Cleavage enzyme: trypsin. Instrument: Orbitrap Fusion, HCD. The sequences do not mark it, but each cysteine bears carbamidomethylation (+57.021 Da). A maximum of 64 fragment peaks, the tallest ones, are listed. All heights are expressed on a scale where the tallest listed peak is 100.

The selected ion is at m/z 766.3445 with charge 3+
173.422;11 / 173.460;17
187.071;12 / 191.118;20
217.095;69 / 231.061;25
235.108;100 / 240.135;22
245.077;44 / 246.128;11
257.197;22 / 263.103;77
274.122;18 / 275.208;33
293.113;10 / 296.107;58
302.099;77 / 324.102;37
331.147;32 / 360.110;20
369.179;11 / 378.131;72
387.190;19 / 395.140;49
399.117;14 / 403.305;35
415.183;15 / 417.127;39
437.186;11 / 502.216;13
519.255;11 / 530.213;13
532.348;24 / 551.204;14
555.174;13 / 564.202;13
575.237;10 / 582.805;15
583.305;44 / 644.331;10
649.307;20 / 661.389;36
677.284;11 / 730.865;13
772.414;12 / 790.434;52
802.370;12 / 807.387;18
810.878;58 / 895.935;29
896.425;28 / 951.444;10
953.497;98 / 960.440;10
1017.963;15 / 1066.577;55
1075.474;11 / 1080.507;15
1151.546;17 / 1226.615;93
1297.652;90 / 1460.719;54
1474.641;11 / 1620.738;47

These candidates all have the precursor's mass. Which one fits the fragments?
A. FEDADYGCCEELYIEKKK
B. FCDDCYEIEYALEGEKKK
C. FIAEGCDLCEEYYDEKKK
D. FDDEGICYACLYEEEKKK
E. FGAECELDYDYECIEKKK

Option D. Match counts for b and y ions: 4 for A, 4 for B, 4 for C, 21 for D and 4 for E.

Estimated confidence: 99%
Assignments:
275.208,y2+
403.305,y3+
532.348,y4+
661.389,y5+
790.434,y6+
953.497,y7+
1066.577,y8+
1226.615,y9+
1297.652,y10+
1460.719,y11+
730.865,y11++
1620.738,y12+
810.878,y12++
895.935,y14++
960.440,y15++
1017.963,y16++
1075.474,y17++
263.103,b2+
378.131,b3+
564.202,b5+
677.284,b6+
257.197,y2-H2O+
772.414,y6-H2O+
802.370,y12-NH3++
951.444,y15-H2O++
235.108,a2+
187.071,int EG
231.061,int DD
245.077,int DE
246.128,int IC-CO
274.122,int IC
293.113,int YE
296.107,int CY-CO
302.099,int DEG
324.102,int CY
331.147,int GIC
369.179,int EEK-H2O
387.190,int EEK
395.140,int CYA
415.183,int DEGI
417.127,int DDEG
437.186,int ICY
551.204,int YEEE
555.174,int CYAC